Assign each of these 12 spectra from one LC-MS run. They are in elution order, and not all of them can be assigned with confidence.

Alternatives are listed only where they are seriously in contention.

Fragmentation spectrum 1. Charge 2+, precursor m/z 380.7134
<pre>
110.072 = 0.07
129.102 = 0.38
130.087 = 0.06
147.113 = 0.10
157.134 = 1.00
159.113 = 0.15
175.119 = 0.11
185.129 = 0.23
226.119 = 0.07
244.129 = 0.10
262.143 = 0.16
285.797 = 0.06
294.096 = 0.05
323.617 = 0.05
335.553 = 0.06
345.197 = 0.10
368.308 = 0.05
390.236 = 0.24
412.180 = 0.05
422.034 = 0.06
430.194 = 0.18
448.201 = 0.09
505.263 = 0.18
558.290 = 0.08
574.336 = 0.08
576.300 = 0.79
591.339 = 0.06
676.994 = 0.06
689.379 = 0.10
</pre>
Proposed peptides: {"ALADKDK": 0.99}
Annotation:
- y1 +K, 147.113
- y2 +D, 262.143
- y3 +K, 390.236
- y4 +D, 505.263
- y5 +A, 576.300
- y6 +L, 689.379
- y6 2+, 345.197
- b2 +AL, 185.129
- y1-H2O, 129.102
- y1-NH3, 130.087
- y2-H2O, 244.129
- y5-H2O, 558.290
- a2, 157.134
- int(ADKD), 430.194

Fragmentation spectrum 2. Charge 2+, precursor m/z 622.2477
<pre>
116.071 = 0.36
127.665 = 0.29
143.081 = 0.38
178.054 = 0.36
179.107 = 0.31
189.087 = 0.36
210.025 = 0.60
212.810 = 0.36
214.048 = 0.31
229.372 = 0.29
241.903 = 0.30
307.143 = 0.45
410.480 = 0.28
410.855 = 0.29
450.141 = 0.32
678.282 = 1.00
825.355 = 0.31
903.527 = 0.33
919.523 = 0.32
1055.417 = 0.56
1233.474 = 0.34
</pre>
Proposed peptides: {"STDDFN[Deamidated]GAQC[Carbamidomethyl]K": 0.75, "STDDFNGAQ[Deamidated]C[Carbamidomethyl]K": 0.05}
Positional isomers that this scan does not fully resolve.
Annotation (top candidate):
- y2 +C[Carbamidomethyl]K, 307.143
- y6, 678.282
- y7 +F, 825.355
- y9 +DD, 1055.417
- b2 +ST, 189.087

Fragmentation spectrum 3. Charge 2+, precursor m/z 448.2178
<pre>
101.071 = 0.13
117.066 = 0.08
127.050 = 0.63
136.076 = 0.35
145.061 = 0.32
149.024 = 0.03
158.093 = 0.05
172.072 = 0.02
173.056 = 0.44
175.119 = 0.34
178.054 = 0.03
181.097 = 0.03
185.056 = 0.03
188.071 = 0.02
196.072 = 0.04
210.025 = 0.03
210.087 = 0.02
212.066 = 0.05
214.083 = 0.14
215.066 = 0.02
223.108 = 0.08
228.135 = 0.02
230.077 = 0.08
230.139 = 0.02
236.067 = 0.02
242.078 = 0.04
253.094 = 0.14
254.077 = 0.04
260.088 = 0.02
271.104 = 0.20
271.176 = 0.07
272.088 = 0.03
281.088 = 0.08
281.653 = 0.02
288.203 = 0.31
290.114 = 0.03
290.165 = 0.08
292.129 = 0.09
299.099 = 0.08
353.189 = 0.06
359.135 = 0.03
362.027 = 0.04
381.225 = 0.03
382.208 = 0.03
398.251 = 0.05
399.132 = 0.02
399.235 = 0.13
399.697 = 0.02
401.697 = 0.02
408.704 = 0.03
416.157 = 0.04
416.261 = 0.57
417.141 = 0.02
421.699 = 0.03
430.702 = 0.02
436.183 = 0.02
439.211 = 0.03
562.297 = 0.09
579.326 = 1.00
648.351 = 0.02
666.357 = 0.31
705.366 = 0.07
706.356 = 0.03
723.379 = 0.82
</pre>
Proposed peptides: {"GDGSYQLR": 0.99}
Annotation:
- y1 +R, 175.119
- y2 +L, 288.203
- y3 +Q, 416.261
- y4 +Y, 579.326
- y4 2+, 290.165
- y5 +S, 666.357
- y6 +G, 723.379
- b2 +GD, 173.056
- b3 +G, 230.077
- y1-NH3, 158.093
- y2-NH3, 271.176
- y3-H2O, 398.251
- y3-NH3, 399.235
- y4-NH3, 562.297
- y4-NH3 2+, 281.653
- y5-H2O, 648.351
- y6-H2O, 705.366
- y6-NH3, 706.356
- y6-H2O 2+, 353.189
- b3-H2O, 212.066
- b4-H2O, 299.099
- a2, 145.061
- prec-H2O 2+, 439.211
- int(DGS-H2O), 242.078
- int(DGS), 260.088
- int(YQ), 292.129
- int(GSYQ), 436.183
- Q immonium, 101.071
- Y immonium, 136.076

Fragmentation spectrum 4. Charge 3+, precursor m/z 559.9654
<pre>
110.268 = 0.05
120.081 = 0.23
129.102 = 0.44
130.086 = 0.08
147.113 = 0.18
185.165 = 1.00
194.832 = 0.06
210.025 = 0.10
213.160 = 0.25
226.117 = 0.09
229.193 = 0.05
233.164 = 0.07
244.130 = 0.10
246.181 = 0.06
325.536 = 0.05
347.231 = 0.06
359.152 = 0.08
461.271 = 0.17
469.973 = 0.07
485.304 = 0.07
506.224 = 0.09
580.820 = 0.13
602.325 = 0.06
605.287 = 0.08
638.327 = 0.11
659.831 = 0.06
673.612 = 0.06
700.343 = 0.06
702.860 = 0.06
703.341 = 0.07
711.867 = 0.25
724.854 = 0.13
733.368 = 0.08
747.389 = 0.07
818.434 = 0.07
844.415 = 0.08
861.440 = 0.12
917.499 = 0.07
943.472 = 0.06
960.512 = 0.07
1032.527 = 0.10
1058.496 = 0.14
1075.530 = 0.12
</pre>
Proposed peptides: {"VLFDKDVNER[Deamidated]NTVK": 0.60, "VLFDKDVNERN[Deamidated]TVK": 0.30}
Positional isomers that this scan does not fully resolve.
Annotation (top candidate):
- y1 +K, 147.113
- y2 +V, 246.181
- y3 +T, 347.231
- y4 +N, 461.271
- y6 +ER[Deamidated], 747.389
- y7 +N, 861.440
- y8 +V, 960.512
- y9 +D, 1075.530
- y10 2+ +K, 602.325
- y11 2+ +D, 659.831
- y12 2+ +F, 733.368
- b2 +VL, 213.160
- y1-H2O, 129.102
- y1-NH3, 130.086
- y7-NH3, 844.415
- y8-NH3, 943.472
- y9-NH3, 1058.496
- y12-NH3 2+, 724.854
- a2, 185.165
- int(DK), 244.130
- int(FDKD), 506.224
- F immonium, 120.081

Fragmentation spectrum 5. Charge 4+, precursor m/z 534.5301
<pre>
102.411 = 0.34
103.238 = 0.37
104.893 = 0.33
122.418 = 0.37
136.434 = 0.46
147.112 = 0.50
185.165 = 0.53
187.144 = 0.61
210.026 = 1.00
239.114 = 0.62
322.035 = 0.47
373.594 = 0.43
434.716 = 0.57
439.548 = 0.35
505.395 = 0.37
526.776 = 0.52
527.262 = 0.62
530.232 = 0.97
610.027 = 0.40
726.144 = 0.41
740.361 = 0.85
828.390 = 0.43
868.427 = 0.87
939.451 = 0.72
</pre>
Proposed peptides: {"THYQPSRIVLAGAGGVDHQK selected as M+1": 0.65, "THYQ[Deamidated]PSRIVLAGAGGVDHQK": 0.25}
The 1 Da shift has two readings: isotope or deamidation.
Annotation (top candidate):
- y1 +K, 147.112
- y4 +DHQ, 527.262
- y7 +GGV, 740.361
- y9 +GA, 868.427
- y9 2+, 434.716
- y10 +A, 939.451
- y11 2+ +L, 526.776
- b2 +TH, 239.114
- b4 +YQ, 530.232

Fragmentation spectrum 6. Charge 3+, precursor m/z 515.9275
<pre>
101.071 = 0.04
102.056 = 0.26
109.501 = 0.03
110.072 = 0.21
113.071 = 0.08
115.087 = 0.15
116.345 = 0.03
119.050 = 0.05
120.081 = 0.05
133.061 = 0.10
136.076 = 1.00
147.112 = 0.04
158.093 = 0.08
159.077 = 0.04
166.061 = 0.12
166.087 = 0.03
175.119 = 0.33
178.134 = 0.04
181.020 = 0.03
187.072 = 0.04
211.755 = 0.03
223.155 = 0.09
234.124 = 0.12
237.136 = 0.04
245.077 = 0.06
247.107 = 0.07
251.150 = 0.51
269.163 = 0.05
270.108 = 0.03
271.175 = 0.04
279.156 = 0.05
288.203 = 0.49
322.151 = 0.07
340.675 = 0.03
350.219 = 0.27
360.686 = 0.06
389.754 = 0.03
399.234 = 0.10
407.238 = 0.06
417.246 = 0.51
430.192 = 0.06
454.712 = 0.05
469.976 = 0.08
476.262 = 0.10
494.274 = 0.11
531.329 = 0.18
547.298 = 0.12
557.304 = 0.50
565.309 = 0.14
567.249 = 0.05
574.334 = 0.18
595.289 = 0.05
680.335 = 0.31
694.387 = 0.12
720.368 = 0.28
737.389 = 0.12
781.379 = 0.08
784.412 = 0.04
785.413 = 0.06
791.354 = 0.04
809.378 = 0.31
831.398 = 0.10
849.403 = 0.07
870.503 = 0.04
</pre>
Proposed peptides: {"LHVGSADEYRELR selected as M+1": 0.90}
Annotation:
- y1 +R, 175.119
- y2 +L, 288.203
- y3 +E, 417.246
- b2 +LH, 251.150
- b3 +V, 350.219
- b4 +G, 407.238
- b5 +S, 494.274
- b6 +A, 565.309
- b7 +D, 680.335
- b7 2+, 340.675
- b8 +E, 809.378
- y1-NH3, 158.093
- y2-NH3, 271.175
- y3-H2O, 399.234
- b5-H2O, 476.262
- b6-H2O, 547.298
- a2, 223.155
- a8, 781.379
- int(SA), 159.077
- int(AD), 187.072
- int(HV), 237.136
- int(DE), 245.077
- E immonium, 102.056
- H immonium, 110.072
- Y immonium, 136.076

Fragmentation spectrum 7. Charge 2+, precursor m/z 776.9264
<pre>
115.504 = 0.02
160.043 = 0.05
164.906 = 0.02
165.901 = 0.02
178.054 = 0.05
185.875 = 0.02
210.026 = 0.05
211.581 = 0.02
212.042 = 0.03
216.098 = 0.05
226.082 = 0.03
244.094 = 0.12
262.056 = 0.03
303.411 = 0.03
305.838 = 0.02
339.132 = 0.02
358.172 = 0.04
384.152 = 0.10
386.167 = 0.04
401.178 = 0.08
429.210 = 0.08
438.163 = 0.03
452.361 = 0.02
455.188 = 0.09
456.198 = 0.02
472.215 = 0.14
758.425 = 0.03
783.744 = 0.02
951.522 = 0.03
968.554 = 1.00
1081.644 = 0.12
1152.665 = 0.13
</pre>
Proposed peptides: {"N[Deamidated]ERAIPITQTGPVR": 0.55}
Annotation:
- y7, 758.425
- y9 +PI, 968.554
- y10 +I, 1081.644
- y11 +A, 1152.665
- b3 +N[Deamidated]ER, 401.178
- b4 +A, 472.215
- y9-NH3, 951.522
- b3-NH3, 384.152
- b4-NH3, 455.188

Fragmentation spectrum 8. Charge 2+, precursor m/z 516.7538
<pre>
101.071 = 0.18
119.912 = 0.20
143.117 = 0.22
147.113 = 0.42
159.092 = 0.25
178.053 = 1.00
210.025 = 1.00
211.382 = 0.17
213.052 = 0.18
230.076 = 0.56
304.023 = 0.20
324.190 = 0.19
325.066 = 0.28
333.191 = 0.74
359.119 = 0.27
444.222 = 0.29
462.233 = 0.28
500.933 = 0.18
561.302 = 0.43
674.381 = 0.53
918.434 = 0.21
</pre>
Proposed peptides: {"NDELVEWK": 0.99}
Annotation:
- y1 +K, 147.113
- y2 +W, 333.191
- y3 +E, 462.233
- y4 +V, 561.302
- y5 +L, 674.381
- b2 +ND, 230.076
- b3 +E, 359.119
- y3-H2O, 444.222
- b2-NH3, 213.052
- W immonium, 159.092

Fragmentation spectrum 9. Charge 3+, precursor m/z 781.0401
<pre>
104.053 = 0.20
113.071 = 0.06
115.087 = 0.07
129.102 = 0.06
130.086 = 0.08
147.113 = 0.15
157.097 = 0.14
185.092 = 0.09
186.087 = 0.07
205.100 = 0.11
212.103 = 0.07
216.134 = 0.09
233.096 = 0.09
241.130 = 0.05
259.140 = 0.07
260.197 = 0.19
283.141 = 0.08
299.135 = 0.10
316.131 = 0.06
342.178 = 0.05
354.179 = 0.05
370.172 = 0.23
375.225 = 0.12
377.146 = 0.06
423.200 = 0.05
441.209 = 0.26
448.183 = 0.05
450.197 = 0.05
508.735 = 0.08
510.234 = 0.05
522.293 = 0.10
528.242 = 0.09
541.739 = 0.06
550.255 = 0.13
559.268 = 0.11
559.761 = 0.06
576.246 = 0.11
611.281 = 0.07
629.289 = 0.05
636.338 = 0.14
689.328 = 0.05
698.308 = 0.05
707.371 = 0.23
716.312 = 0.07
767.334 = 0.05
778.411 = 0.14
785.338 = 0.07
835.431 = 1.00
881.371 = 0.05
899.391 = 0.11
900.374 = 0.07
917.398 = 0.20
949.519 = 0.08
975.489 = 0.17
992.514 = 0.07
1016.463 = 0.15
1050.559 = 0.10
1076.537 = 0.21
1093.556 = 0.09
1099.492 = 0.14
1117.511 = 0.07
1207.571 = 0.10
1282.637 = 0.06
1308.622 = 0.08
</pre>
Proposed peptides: {"SPNAASTSSNVTMTR[Deamidated]GAANFDIK": 0.90}
Annotation:
- y1 +K, 147.113
- y2 +I, 260.197
- y3 +D, 375.225
- y4 +F, 522.293
- y5 +N, 636.338
- y6 +A, 707.371
- y7 +A, 778.411
- y8 +G, 835.431
- y9 +R[Deamidated], 992.514
- y10 +T, 1093.556
- b2 +SP, 185.092
- b3 +N, 299.135
- b4 +A, 370.172
- b5 +A, 441.209
- b6 +S, 528.242
- b7 +T, 629.289
- b10 +SSN, 917.398
- b11 +V, 1016.463
- b12 +T, 1117.511
- y1-H2O, 129.102
- y1-NH3, 130.086
- y9-NH3, 975.489
- y10-NH3, 1076.537
- y11-NH3, 1207.571
- y12-NH3, 1308.622
- b5-H2O, 423.200
- b6-H2O, 510.234
- b7-H2O, 611.281
- b8-H2O, 698.308
- b9-H2O, 785.338
- b10-H2O, 899.391
- b10-NH3, 900.374
- b12-H2O, 1099.492
- a2, 157.097
- a4, 342.178
- int(NA), 186.087
- int(TM-CO), 205.100
- int(PN), 212.103
- int(TM), 233.096
- int(TR[Deamidated]-H2O), 241.130
- int(TR[Deamidated]), 259.140
- int(PNA), 283.141
- int(PNAA), 354.179
- int(NFD), 377.146
- int(ANFD), 448.183
- M immonium, 104.053

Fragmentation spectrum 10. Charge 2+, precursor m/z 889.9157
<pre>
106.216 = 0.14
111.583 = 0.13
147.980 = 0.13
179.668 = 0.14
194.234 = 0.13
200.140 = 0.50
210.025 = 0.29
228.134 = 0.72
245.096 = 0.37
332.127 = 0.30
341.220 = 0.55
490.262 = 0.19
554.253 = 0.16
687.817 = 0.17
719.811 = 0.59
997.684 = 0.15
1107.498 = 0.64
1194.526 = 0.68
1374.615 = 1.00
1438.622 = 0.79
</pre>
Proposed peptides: {"NLLPM[Oxidation]SPEEFDEVSR": 0.90}
Annotation:
- y4, 490.262
- y9, 1107.498
- y9 2+, 554.253
- y10 +S, 1194.526
- y12 +PM[Oxidation], 1438.622
- y12 2+, 719.811
- b2 +NL, 228.134
- b3 +L, 341.220
- y12-CH4SO, 1374.615
- y12-CH4SO 2+, 687.817
- a2, 200.140
- int(PM[Oxidation]), 245.096
- int(PM[Oxidation]S), 332.127

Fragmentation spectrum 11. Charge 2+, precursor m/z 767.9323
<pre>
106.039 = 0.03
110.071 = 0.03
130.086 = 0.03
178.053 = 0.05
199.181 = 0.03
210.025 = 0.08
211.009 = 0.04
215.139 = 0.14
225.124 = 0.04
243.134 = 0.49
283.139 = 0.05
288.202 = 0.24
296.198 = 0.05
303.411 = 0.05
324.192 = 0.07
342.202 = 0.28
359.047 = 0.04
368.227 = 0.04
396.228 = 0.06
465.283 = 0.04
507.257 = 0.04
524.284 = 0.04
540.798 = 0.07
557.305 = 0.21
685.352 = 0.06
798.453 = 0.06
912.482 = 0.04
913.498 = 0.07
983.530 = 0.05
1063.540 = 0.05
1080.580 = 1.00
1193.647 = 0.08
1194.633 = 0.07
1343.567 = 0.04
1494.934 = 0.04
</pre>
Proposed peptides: {"ELVLPANLQPGDLR": 0.99}
Annotation:
- y2 +LR, 288.202
- y5 +PGD, 557.305
- y6 +Q, 685.352
- y7 +L, 798.453
- y8 +N, 912.482
- y9 +A, 983.530
- y10 +P, 1080.580
- y10 2+, 540.798
- y11 +L, 1193.647
- b2 +EL, 243.134
- b3 +V, 342.202
- y10-NH3, 1063.540
- b2-H2O, 225.124
- b3-H2O, 324.192
- a2, 215.139
- int(PAN), 283.139
- int(PANLQ), 524.284

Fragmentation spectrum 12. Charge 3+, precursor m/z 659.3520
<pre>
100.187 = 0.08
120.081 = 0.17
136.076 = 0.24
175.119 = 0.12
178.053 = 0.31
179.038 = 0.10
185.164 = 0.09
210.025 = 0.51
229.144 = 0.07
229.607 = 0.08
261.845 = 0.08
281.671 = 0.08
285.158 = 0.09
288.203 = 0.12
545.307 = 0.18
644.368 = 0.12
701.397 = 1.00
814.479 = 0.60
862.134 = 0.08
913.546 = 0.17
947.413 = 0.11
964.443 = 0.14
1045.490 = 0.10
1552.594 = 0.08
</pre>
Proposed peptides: {"Q[Deamidated]TLERGYDVVLGVQEIR": 0.90}
Annotation:
- y1 +R, 175.119
- y2 +I, 288.203
- y4 +QE, 545.307
- y5 +V, 644.368
- y6 +G, 701.397
- y7 +L, 814.479
- y8 +V, 913.546
- b8, 964.443
- b8-NH3, 947.413
- b9-H2O, 1045.490
- int(GVQ), 285.158
- Y immonium, 136.076

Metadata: For digestion, trypsin was used. Instrument: Q Exactive (fragmentation by HCD).